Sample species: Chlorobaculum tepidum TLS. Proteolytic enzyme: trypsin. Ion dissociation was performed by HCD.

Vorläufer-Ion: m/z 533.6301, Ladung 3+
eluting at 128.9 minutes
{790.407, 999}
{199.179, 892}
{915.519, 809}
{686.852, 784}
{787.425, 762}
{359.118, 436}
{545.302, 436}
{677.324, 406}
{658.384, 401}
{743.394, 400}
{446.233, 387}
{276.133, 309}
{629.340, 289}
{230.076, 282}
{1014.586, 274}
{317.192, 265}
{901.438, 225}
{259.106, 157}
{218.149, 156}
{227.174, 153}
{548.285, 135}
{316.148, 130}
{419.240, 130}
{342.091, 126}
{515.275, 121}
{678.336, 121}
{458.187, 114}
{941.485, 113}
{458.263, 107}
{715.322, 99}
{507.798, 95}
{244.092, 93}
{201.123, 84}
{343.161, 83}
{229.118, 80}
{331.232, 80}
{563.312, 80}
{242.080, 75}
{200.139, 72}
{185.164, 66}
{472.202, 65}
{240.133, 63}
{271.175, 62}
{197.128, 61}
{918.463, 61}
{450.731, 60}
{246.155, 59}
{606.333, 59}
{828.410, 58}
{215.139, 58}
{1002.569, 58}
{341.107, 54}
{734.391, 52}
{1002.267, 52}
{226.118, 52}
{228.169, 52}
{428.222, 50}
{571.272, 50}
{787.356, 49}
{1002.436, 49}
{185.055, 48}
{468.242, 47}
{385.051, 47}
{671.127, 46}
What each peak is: 199.18 = a2 | 201.12 = int(ID-CO) | 227.17 = b2 | 228.17 = int(VK) | 229.12 = int(ID) | 230.08 = int(DN) | 244.09 = int(NE) | 246.16 = y2 | 317.19 = y3 | 341.11 = int(DNE-H2O) | 343.16 = int(IDN) | 359.12 = int(DNE) | 428.22 = y4-H2O | 446.23 = y4 | 458.19 = int(DNEV) | 458.26 = y8++ | 472.20 = int(IDNE) | 507.80 = y9++ | 545.30 = y5 | 563.31 = y10-H2O++ | 629.34 = y11++ | 658.38 = y6 | 678.34 = y12-NH3++ | 686.85 = y12++ | 734.39 = y13-H2O++ | 743.39 = y13++ | 787.43 = y7 | 915.52 = y8 | 941.49 = b8 | 1014.59 = y9
Peptide call: LIDNEVKEIVEAAR
Est. probability: 99%
Chemical formula: C69H119N19O24; Calculated monoisotopic mass: 1597.8675 Da; Explained intensity: 65%; Bond coverage: 11 of 13; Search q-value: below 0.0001; Protein: ATP-dependent zinc metalloprotease FtsH (ftsH-1, Q8KG41); Location: 587-600; Taxon: Chlorobaculum tepidum; Measured neutral mass: 1597.868 Da; Order taken from the database: N4-E5, A13-R14
Likely also present: FQLEEMLR, 2+, precursor 533.27. Ions: 276.13 = b2 | 419.24 = y3 | 548.29 = y4 | 677.32 = y5 | 790.41 = y6 | 918.46 = y7